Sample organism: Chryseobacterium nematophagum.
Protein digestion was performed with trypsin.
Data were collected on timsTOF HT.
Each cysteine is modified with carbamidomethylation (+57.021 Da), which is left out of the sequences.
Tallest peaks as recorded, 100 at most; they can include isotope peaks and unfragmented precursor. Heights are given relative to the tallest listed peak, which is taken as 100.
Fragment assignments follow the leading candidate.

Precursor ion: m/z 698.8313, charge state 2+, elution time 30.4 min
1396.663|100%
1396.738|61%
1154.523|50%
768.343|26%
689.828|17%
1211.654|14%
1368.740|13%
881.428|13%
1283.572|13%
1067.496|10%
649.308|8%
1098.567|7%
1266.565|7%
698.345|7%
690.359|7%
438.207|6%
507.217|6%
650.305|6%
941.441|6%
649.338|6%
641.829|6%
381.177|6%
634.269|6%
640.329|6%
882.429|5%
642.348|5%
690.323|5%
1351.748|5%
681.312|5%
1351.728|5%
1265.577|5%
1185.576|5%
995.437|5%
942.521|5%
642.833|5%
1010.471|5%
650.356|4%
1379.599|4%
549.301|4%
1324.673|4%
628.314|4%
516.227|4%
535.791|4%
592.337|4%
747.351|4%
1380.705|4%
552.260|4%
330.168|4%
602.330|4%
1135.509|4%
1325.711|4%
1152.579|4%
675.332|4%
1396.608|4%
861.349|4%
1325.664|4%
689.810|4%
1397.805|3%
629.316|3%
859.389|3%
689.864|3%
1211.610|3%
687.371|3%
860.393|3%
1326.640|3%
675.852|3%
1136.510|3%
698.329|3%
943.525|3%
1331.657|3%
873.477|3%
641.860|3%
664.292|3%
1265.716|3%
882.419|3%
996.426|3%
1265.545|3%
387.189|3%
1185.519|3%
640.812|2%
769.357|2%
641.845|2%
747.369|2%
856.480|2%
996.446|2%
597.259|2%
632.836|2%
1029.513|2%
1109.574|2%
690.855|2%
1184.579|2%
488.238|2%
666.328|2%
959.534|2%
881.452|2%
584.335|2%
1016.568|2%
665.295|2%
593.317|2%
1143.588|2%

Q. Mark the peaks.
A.
330.168	b3
387.189	b4
488.238	a5
516.227	b5
664.292	y5-NH3
665.295	y5-NH3 isotope
681.312	y5
689.828	parent-H2O++
768.343	y6
881.428	y7
882.429	y7 isotope
1010.471	y8
1067.496	y9
1154.523	y10
1265.545	y11-H2O
1283.572	y11

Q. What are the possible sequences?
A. IQ[Deamidated]SGEISEEEFK (prob. 0.99)

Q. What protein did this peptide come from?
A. Metalloprotease (D1632_01470, A0A3M7LD28), residues 281 to 292 (shared; other genes: 1).

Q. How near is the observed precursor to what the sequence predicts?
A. The m/z calculates to 698.8276, so the error is +5.4 ppm.

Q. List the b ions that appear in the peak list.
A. b3, b4 and b5.

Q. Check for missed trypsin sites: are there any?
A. No site was missed.